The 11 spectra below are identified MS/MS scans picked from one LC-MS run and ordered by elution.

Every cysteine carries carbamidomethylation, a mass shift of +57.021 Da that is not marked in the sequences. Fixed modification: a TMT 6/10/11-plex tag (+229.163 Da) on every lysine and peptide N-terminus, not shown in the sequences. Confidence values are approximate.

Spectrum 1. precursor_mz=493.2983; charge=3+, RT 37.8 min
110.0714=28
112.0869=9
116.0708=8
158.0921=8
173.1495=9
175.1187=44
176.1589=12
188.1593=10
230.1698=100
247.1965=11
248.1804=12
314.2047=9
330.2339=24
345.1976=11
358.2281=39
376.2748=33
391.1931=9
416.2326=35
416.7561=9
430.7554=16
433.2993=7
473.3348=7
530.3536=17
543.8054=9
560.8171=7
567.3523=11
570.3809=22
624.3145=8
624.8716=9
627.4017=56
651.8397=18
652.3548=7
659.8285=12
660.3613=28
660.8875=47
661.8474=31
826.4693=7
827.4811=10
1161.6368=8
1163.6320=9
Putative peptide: DAEEAKK (0.90)
Modified residues: only the fixed ones
Chemical formula: C56[13C]12H115N12[15N]3O20
Theoretical neutral mass: 1476.8756 Da
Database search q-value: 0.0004
Protein: Alpha-1-antiproteinase (SERPINA1, P34955)
Position in protein: 171-177
Observed mass: 1476.873 Da
Residues the ladder does not order: E3-K6
Fragment matches: [(230.1698, "tag ion"), (345.1976, "b(1)"), (376.2748, "y(1)"), (416.2326, "b(2)"), (567.3523, "y(6) 2+")]

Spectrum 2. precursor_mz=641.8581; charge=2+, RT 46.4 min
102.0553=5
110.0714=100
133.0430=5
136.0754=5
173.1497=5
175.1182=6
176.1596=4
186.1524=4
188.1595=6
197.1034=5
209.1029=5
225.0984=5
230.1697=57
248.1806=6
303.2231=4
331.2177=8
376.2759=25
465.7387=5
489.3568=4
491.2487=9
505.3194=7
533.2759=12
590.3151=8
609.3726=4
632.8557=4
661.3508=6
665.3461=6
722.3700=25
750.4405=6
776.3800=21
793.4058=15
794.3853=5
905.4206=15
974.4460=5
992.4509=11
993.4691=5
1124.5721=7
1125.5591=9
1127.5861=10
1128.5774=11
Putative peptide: TSDCTLK (0.90)
Modified residues: only the fixed ones
Chemical formula: C48[13C]8H97N11[15N]2O18S
Theoretical neutral mass: 1281.7004 Da
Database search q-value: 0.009
Protein: Apolipoprotein B (APOB, E1BNR0)
Position in protein: 91-97
Observed mass: 1281.702 Da
Residues the ladder does not order: S2-D3, C4-T5
Fragment matches: [(133.0430, "imm. C(cam)"), (230.1697, "tag ion"), (303.2231, "a(1)"), (331.2177, "b(1)"), (376.2759, "y(1)"), (489.3568, "y(2)"), (533.2759, "b(3)"), (632.8557, "precursor-H2O 2+"), (750.4405, "y(4)")]
Likely interfering peptide: TCVADESHAGCEK, charge 3, m/z 641.31; its peaks: b(2) 491.2487, y(2) 505.3194, b(3) 590.3151, b(4) 661.3508, y(3) 665.3461, y(4) 722.3700, b(5) 776.3800, y(5) 793.4058, b(6) 905.4206, b(7) 992.4509

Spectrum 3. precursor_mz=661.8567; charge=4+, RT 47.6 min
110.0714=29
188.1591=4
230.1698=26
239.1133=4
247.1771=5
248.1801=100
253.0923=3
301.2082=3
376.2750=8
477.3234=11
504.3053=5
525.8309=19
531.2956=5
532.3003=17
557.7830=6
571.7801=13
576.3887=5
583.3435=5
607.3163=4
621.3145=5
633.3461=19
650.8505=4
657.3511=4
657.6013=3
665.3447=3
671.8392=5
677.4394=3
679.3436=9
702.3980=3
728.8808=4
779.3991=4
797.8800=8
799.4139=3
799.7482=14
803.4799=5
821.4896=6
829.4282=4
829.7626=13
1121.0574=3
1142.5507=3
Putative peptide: SKGSYSCEVTHEGSTVTK (0.90)
Modified residues: only the fixed ones
Chemical formula: C104[13C]12H189N26[15N]3O38S
Theoretical neutral mass: 2643.3783 Da
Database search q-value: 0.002
Observed mass: 2643.398 Da
Residues the ladder does not order: S1-E8, H11-E12, G13-S14
Fragment matches: [(110.0714, "imm. H"), (230.1698, "tag ion"), (376.2750, "y(1)"), (477.3234, "y(2)"), (576.3887, "y(3)"), (657.3511, "precursor-H2O 4+"), (657.6013, "precursor-NH3 4+"), (677.4394, "y(4)"), (679.3436, "b(8) 2+"), (728.8808, "b(9) 2+"), (779.3991, "b(10) 2+"), (803.4799, "y(6)-H2O"), (821.4896, "y(6)")]

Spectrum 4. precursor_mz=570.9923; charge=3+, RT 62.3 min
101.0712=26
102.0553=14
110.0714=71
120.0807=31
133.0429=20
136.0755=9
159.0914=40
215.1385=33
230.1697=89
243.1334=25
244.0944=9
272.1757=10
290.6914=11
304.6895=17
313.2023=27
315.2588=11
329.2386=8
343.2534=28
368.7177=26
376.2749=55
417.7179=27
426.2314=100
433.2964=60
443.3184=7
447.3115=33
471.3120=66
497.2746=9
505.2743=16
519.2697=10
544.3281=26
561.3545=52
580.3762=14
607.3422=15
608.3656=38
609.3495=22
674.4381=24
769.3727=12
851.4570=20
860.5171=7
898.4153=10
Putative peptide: IQHQDWLQGK (0.99)
Modified residues: only the fixed ones
Chemical formula: C72[13C]8H125N19[15N]2O20
Theoretical neutral mass: 1709.9619 Da
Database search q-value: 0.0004
Observed mass: 1709.955 Da
Residues the ladder does not order: none
Fragment matches: [(101.0712, "imm. Q"), (110.0714, "imm. H"), (159.0914, "imm. W"), (230.1697, "tag ion"), (244.0944, "internal QD"), (304.6895, "b(3) 2+"), (315.2588, "a(1)"), (343.2534, "b(1)"), (368.7177, "b(4) 2+"), (376.2749, "y(1)"), (417.7179, "b(5)-NH3 2+"), (426.2314, "b(5) 2+"), (433.2964, "y(2)"), (443.3184, "a(2)"), (471.3120, "b(2)"), (519.2697, "b(6) 2+"), (544.3281, "y(3)-NH3"), (561.3545, "y(3)"), (580.3762, "a(3)"), (608.3656, "b(3)"), (674.4381, "y(4)"), (851.4570, "b(5)"), (860.5171, "y(5)")]

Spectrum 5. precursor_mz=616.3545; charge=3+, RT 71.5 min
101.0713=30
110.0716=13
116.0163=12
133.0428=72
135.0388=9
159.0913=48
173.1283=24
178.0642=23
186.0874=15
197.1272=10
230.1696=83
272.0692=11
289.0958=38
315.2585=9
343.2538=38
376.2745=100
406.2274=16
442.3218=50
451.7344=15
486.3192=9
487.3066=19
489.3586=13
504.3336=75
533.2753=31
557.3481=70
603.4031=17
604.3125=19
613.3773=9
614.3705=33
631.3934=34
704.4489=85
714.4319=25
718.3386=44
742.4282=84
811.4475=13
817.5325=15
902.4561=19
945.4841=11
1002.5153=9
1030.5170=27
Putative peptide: LVDGQCQISLQK (0.99)
Modified residues: only the fixed ones
Chemical formula: C74[13C]8H141N19[15N]2O24S
Theoretical neutral mass: 1846.0388 Da
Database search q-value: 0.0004
Observed mass: 1846.042 Da
Residues the ladder does not order: S9-L10
Fragment matches: [(101.0713, "imm. Q"), (133.0428, "imm. C(cam)"), (186.0874, "internal GQ"), (230.1696, "tag ion"), (289.0958, "internal QC"), (315.2585, "a(1)"), (343.2538, "b(1)"), (376.2745, "y(1)"), (442.3218, "b(2)"), (486.3192, "y(2)-H2O"), (487.3066, "y(2)-NH3"), (504.3336, "y(2)"), (557.3481, "b(3)"), (614.3705, "b(4)"), (704.4489, "y(4)"), (714.4319, "a(5)"), (742.4282, "b(5)"), (817.5325, "y(5)"), (902.4561, "b(6)"), (1002.5153, "a(7)"), (1030.5170, "b(7)")]

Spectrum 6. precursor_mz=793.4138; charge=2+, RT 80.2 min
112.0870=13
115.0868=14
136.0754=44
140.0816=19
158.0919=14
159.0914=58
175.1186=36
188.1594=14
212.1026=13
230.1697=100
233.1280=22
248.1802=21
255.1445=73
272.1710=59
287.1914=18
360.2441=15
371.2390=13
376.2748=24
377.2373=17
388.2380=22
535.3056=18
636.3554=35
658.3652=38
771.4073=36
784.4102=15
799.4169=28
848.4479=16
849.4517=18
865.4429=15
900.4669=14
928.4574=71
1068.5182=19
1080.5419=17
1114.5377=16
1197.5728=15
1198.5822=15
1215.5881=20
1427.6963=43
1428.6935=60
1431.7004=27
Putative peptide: GTFTYEWTVPR (0.99)
Modified residues: only the fixed ones
Chemical formula: C72[13C]4H109N16[15N]O20
Theoretical neutral mass: 1584.8139 Da
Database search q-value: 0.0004
Protein: ferroxidase (CP, A0A3Q1NJB1)
Position in protein: 508-518
Observed mass: 1584.813 Da
Residues the ladder does not order: none
Fragment matches: [(112.0870, "imm. R-NH3"), (136.0754, "imm. Y"), (158.0919, "y(1)-NH3"), (159.0914, "imm. W"), (175.1186, "y(1)"), (230.1697, "tag ion"), (255.1445, "y(2)-NH3"), (272.1710, "y(2)"), (287.1914, "b(1)"), (360.2441, "a(2)"), (371.2390, "y(3)"), (388.2380, "b(2)"), (535.3056, "b(3)"), (636.3554, "b(4)"), (658.3652, "y(5)"), (784.4102, "precursor-H2O 2+"), (799.4169, "b(5)"), (900.4669, "a(6)"), (928.4574, "b(6)"), (1114.5377, "b(7)"), (1197.5728, "b(8)-H2O"), (1198.5822, "y(9)"), (1215.5881, "b(8)")]

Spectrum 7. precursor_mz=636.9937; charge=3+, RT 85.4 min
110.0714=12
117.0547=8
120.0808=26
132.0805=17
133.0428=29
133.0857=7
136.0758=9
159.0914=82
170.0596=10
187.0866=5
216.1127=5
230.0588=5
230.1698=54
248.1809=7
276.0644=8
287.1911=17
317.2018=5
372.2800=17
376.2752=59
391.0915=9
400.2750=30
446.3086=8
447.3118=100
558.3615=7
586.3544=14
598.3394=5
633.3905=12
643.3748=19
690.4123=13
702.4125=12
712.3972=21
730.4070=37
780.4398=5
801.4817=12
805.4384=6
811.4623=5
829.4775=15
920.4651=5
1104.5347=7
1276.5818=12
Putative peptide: GIWGSVCDDGWAK (0.99)
Modified residues: only the fixed ones
Chemical formula: C80[13C]8H131N19[15N]2O24S
Theoretical neutral mass: 1907.9606 Da
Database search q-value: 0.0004
Protein: CD5 molecule like (CD5L, A6QNW7)
Position in protein: 362-374
Observed mass: 1907.959 Da
Residues the ladder does not order: none
Fragment matches: [(133.0428, "imm. C(cam)"), (159.0914, "imm. W"), (230.1698, "tag ion"), (276.0644, "internal CD"), (287.1911, "b(1)"), (317.2018, "y(3) 2+"), (372.2800, "a(2)"), (376.2752, "y(1)"), (391.0915, "internal CDD"), (400.2750, "b(2)"), (447.3118, "y(2)"), (558.3615, "a(3)"), (586.3544, "b(3)"), (633.3905, "y(3)"), (643.3748, "b(4)"), (690.4123, "y(4)"), (702.4125, "a(5)"), (712.3972, "b(5)-H2O"), (730.4070, "b(5)"), (801.4817, "a(6)"), (805.4384, "y(5)"), (811.4623, "b(6)-H2O"), (829.4775, "b(6)"), (920.4651, "y(6)"), (1104.5347, "b(8)"), (1276.5818, "b(10)")]

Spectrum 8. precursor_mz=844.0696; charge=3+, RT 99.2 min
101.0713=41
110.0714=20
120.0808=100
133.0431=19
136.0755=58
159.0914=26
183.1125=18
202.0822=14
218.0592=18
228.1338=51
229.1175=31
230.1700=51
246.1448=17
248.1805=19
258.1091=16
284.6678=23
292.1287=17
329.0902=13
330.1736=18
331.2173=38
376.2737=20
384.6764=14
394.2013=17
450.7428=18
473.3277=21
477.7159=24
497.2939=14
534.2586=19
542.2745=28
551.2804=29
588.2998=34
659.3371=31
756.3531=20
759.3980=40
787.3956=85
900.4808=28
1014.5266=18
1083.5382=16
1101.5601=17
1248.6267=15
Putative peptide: TPCAQLNSFLQEYGTQGCQV (0.90)
Modified residues: only the fixed ones
Chemical formula: C105[13C]4H169N28[15N]O36S2
Theoretical neutral mass: 2529.1831 Da
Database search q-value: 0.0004
Observed mass: 2529.187 Da
Residues the ladder does not order: P2-C3, L10-C18, Q19-V20
Fragment matches: [(101.0713, "imm. Q"), (120.0808, "imm. F"), (133.0431, "imm. C(cam)"), (136.0755, "imm. Y"), (202.0822, "internal NS"), (218.0592, "internal GC"), (228.1338, "y(2)-H2O"), (229.1175, "y(2)-NH3"), (230.1700, "tag ion"), (246.1448, "y(2)"), (258.1091, "internal QE"), (331.2173, "b(1)"), (534.2586, "internal LQEY"), (588.2998, "b(3)"), (659.3371, "b(4)"), (759.3980, "a(5)"), (787.3956, "b(5)"), (900.4808, "b(6)"), (1014.5266, "b(7)"), (1083.5382, "b(8)-H2O"), (1101.5601, "b(8)"), (1248.6267, "b(9)")]

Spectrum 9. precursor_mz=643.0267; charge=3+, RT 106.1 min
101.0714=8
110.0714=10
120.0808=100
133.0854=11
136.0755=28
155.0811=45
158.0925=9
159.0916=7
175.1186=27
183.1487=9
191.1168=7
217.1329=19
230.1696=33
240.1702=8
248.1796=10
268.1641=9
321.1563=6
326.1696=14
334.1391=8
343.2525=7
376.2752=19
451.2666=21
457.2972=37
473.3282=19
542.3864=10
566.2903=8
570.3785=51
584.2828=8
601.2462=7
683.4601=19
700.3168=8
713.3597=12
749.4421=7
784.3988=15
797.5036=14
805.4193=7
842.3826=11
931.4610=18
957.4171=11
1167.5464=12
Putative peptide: LNLLNAQFAFDLYR (0.99)
Modified residues: only the fixed ones
Chemical formula: C88[13C]4H140N21[15N]O23
Theoretical neutral mass: 1926.0566 Da
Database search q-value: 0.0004
Protein: Serpin family D member 1 (SERPIND1, F6R4P6)
Position in protein: 193-206
Observed mass: 1926.058 Da
Residues the ladder does not order: A6-Q7, L12-Y13
Fragment matches: [(101.0714, "imm. Q"), (120.0808, "imm. F"), (136.0755, "imm. Y"), (158.0925, "y(1)-NH3"), (175.1186, "y(1)"), (230.1696, "tag ion"), (321.1563, "y(2)-NH3"), (334.1391, "internal AFD"), (343.2525, "b(1)"), (451.2666, "y(3)"), (457.2972, "b(2)"), (542.3864, "a(3)"), (566.2903, "y(4)"), (570.3785, "b(3)"), (683.4601, "b(4)"), (713.3597, "y(5)"), (784.3988, "y(6)"), (797.5036, "b(5)"), (931.4610, "y(7)")]

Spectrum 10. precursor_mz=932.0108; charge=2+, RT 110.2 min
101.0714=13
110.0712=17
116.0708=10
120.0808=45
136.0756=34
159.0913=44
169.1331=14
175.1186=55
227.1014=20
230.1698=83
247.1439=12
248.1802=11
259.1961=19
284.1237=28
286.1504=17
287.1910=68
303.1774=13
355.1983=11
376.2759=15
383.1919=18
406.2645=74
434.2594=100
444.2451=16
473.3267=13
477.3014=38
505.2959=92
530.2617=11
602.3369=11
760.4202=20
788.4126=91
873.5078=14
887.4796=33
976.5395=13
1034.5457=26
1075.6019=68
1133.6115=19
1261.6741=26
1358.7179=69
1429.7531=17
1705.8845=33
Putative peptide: GFAPADVFVQWLQR (0.99)
Modified residues: only the fixed ones
Chemical formula: C86[13C]4H132N21[15N]O21
Theoretical neutral mass: 1862.0042 Da
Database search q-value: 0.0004
Observed mass: 1862.007 Da
Residues the ladder does not order: P4-D6, W11-L12
Fragment matches: [(101.0714, "imm. Q"), (120.0808, "imm. F"), (159.0913, "imm. W"), (175.1186, "y(1)"), (230.1698, "tag ion"), (247.1439, "internal VF"), (259.1961, "a(1)"), (284.1237, "internal PAD"), (286.1504, "y(2)-NH3"), (287.1910, "b(1)"), (303.1774, "y(2)"), (383.1919, "internal PADV"), (406.2645, "a(2)"), (434.2594, "b(2)"), (477.3014, "a(3)"), (505.2959, "b(3)"), (530.2617, "internal PADVF"), (602.3369, "y(4)"), (760.4202, "a(6)"), (788.4126, "b(6)"), (887.4796, "b(7)"), (976.5395, "y(7)"), (1034.5457, "b(8)"), (1075.6019, "y(8)"), (1133.6115, "b(9)"), (1261.6741, "b(10)"), (1358.7179, "y(11)"), (1429.7531, "y(12)")]

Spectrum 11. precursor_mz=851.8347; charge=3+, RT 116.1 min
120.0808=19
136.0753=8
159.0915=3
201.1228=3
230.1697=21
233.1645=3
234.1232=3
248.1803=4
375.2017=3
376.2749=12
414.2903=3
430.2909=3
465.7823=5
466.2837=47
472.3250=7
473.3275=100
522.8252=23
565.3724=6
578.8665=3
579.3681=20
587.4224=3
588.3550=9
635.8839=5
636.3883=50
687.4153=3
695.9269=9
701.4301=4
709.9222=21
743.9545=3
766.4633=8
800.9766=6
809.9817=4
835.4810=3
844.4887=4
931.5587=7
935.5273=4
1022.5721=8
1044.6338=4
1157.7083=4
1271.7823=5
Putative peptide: KAGTDLLNFLSSFIDPK (0.99)
Modified residues: only the fixed ones
Chemical formula: C110[13C]12H196N23[15N]3O32
Theoretical neutral mass: 2552.4823 Da
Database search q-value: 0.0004
Protein: Apolipoprotein A-II (APOA2, P81644)
Position in protein: 78-94
Observed mass: 2552.482 Da
Residues the ladder does not order: A2-D5, S12-F13
Fragment matches: [(120.0808, "imm. F"), (201.1228, "internal LS"), (230.1697, "tag ion"), (375.2017, "internal LNF"), (376.2749, "y(1)"), (466.2837, "b(5) 2+"), (473.3275, "y(2)"), (522.8252, "b(6) 2+"), (579.3681, "b(7) 2+"), (587.4224, "b(1)"), (588.3550, "y(3)"), (636.3883, "b(8) 2+"), (701.4301, "y(4)"), (709.9222, "b(9) 2+"), (766.4633, "b(10) 2+"), (800.9766, "b(11)-H2O 2+"), (809.9817, "b(11) 2+"), (844.4887, "b(12)-H2O 2+"), (931.5587, "b(5)"), (935.5273, "y(6)"), (1022.5721, "y(7)"), (1044.6338, "b(6)"), (1271.7823, "b(8)")]

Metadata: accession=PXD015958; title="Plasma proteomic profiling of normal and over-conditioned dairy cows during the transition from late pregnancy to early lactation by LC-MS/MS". Origin (species): Bos taurus. The study asks how the plasma proteome of dairy cows changes during the transition from late pregnancy to early lactation, and whether it differs between over-conditioned (high body condition score) and normal cows. Plasma from 5 cows per group at days -49, +7 and +21 relative to calving was measured by TMT 10plex quantitative proteomics, with a pooled internal standard in each plex. Conditions of this sample: strain: Holstein; material: blood plasma. Protease: trypsin. Note that the instrument was Q Exactive Plus.